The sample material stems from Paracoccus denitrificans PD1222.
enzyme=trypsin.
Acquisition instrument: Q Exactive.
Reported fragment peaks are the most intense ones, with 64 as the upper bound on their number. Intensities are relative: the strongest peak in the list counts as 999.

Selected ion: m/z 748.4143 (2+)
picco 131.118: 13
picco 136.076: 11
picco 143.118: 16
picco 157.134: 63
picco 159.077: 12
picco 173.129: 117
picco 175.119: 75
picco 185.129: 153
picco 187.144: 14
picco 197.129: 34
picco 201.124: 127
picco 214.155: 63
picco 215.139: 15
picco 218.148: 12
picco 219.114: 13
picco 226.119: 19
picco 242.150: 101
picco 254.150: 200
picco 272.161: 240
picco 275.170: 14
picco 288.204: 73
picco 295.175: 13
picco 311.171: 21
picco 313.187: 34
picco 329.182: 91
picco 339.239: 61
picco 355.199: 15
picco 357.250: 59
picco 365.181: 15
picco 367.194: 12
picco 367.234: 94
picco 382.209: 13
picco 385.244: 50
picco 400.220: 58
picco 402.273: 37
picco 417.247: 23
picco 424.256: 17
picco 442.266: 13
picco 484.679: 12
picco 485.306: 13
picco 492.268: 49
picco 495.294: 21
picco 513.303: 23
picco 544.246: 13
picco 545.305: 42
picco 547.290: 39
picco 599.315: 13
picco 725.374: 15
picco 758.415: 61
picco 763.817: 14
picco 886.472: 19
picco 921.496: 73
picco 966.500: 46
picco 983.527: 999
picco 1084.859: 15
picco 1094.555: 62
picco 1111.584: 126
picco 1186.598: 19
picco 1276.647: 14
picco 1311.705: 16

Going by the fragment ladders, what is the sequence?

The precursor ion (m/z 748.4143, charge 2+) has a neutral mass of 1494.814 Da.

y ladder, read from the C-terminal end, beginning with water plus a proton (19.018):
y1 175.119: +156.101 = R
y2 288.204: +113.085 = L/I
y3 417.247: +129.043 = E
y4 545.305: +128.058 = Q
y6 758.415: +213.110 = maybe G + R, or N + V; order not shown
y7 886.472: +128.057 = Q
y8 983.527: +97.055 = P
y9 1111.584: +128.057 = Q
y11 1311.705: +200.121 = maybe L/I + S, or T + V; order not shown
Subtracting the last y ion from MH+: 184.12 = maybe A + L/I; order not shown

The b ions, taken from the N-terminus, build up from a proton (1.007):
b2 185.129: +184.122 = maybe A + L/I; order not shown
b3 272.161: +87.032 = S
b4 385.244: +113.083 = L/I
b5 513.303: +128.059 = Q

Combined: (184.122 Da)SLQPQ(213.110 Da)QELR. These steps give only the mass of each gap. L is written for L/I.

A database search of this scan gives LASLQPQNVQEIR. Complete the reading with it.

- LA: calculated 184.121, observed 184.122
- NV: calculated 213.111, observed 213.110
Whole peptide: calculated 1494.815 Da, measured 1494.814.

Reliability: secure, 99%
Ions assigned:
a2: 157.13
int AS: 159.08
int SL-CO: 173.13
y1: 175.12
b2: 185.13
int SL: 201.12
int LQ-CO: 214.16
int QP: 226.12
int LQ: 242.15
b3-H2O: 254.15
b3: 272.16
y2: 288.20
int SLQ-H2O: 311.17
int SLQ: 329.18
a4: 357.25
b4-H2O: 367.23
b4: 385.24
y3-NH3: 400.22
y3: 417.25
a5: 485.31
y8^2: 492.27
b5-H2O: 495.29
b5: 513.30
y4: 545.31
y9-H2O^2: 547.29
y6: 758.42
y7: 886.47
y8-NH3: 966.50
y8: 983.53
y9-NH3: 1094.56
y9: 1111.58
y11: 1311.71